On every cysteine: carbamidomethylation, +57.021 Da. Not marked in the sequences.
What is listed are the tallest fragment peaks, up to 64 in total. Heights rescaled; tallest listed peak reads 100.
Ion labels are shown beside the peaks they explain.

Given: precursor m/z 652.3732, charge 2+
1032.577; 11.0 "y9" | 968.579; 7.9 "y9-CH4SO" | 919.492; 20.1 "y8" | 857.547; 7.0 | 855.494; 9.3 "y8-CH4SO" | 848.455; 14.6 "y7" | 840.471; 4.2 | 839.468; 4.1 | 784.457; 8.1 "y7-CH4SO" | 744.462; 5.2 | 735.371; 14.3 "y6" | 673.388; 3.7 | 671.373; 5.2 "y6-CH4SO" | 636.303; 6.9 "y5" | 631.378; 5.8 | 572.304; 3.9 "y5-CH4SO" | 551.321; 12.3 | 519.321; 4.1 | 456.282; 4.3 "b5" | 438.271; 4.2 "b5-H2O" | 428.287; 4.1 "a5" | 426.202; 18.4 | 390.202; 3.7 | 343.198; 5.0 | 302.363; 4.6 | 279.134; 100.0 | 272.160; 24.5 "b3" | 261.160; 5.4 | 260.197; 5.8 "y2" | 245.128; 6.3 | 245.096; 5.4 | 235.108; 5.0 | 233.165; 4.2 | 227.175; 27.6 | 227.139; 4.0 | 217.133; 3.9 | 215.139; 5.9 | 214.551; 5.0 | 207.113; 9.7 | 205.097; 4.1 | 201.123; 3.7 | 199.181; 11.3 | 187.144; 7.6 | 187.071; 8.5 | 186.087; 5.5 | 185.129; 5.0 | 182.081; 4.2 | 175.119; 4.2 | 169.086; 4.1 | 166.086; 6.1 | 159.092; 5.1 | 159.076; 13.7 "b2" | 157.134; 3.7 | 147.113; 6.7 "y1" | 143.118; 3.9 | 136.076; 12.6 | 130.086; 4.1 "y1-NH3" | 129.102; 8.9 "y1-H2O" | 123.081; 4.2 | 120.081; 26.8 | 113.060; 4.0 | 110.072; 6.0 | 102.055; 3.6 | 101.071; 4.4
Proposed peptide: TGILALVM[Oxidation]NDIK
How sure: very likely, 90%
Modified residues: oxidation on M8; Theoretical neutral mass: 1302.7217 Da; Share of listed intensity explained: 31%; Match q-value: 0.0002

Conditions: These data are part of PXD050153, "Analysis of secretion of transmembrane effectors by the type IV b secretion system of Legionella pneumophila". The specimen is from Legionella pneumophila. Protein cleavage by trypsin. Run on Q Exactive, fragmented with HCD.